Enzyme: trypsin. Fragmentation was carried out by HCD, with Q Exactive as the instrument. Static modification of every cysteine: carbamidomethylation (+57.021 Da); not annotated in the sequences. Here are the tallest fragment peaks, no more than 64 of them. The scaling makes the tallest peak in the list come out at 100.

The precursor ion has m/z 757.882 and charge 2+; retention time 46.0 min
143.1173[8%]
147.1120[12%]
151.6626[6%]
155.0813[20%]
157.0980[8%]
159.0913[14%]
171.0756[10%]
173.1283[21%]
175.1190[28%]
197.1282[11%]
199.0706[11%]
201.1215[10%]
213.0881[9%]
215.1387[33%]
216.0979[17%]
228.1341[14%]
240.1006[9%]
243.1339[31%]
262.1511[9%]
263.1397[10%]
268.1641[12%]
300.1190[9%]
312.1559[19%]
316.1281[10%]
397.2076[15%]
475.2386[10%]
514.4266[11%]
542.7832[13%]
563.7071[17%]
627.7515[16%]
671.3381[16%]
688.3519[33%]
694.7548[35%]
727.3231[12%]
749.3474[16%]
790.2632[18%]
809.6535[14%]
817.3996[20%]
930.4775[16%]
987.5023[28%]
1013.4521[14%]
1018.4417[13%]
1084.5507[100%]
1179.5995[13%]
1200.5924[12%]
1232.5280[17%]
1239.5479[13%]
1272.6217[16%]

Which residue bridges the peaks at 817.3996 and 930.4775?
The distance between the peaks is 113.0779, which fits the residue mass of leucine or isoleucine (L/I), 113.0841.

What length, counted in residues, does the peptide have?
Its length is 13 residues.

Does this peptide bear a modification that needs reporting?
No modification to report.

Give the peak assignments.
175.12	y1 +R
475.24	y3 +NW
688.35	y5 +NV
817.40	y6 +E
930.48	y7 +L
987.50	y8 +G
1084.55	y9 +P
542.78	y9++
1272.62	y11 +ST
243.13	b2 +IE
312.16	b3-H2O
215.14	a2
155.08	int(PG)
268.16	int(PGL)
397.21	int(PGLE)
159.09	immonium W

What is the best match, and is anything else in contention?
IESTPGLENVNWR [0.99]